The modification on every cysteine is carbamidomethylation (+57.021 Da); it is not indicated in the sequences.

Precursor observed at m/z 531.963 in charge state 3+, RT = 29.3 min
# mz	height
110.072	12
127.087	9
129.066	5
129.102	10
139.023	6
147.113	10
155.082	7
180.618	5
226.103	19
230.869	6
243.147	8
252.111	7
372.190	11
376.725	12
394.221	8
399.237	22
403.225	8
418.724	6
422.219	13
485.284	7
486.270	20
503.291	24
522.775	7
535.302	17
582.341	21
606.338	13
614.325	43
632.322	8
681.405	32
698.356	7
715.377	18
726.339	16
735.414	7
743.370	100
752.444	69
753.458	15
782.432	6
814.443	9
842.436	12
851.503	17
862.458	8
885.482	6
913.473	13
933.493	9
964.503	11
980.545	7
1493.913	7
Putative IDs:
- RLESQEVAVNHLAK (confidence 99%)
Molecular formula: C68H116N22O22; Theoretical neutral mass: 1592.8635 Da; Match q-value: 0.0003; Protein's organism: Pogona vitticeps; Precursor neutral mass: 1592.867 Da; Order taken from the database: R1-E3, N10-H11, L12-A13
Matched peaks: 147.11 -> y1 +K, 582.34 -> y5, 681.41 -> y6 +V, 752.44 -> y7 +A, 376.73 -> y7^2, 851.50 -> y8 +V, 980.55 -> y9 +E, 399.24 -> b3 +RLE, 486.27 -> b4 +S, 614.33 -> b5 +Q, 743.37 -> b6 +E, 372.19 -> b6^2, 842.44 -> b7 +V, 913.47 -> b8 +A, 632.32 -> b11^2 +VNH, 129.10 -> y1-H2O, 735.41 -> y7-NH3, 127.09 -> b2-NH3^2, 726.34 -> b6-NH3, 715.38 -> b13-H2O^2, 814.44 -> a7, 885.48 -> a8, 252.11 -> int(NH), 110.07 -> imm H

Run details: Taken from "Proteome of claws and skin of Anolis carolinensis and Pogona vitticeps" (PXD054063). Species in the dataset: Anolis carolinensis and Pogona vitticeps. Recorded for this sample: material: back skin. Protein digestion was performed with trypsin. The spectra come from Orbitrap Exploris 480, and fragmentation was by HCD.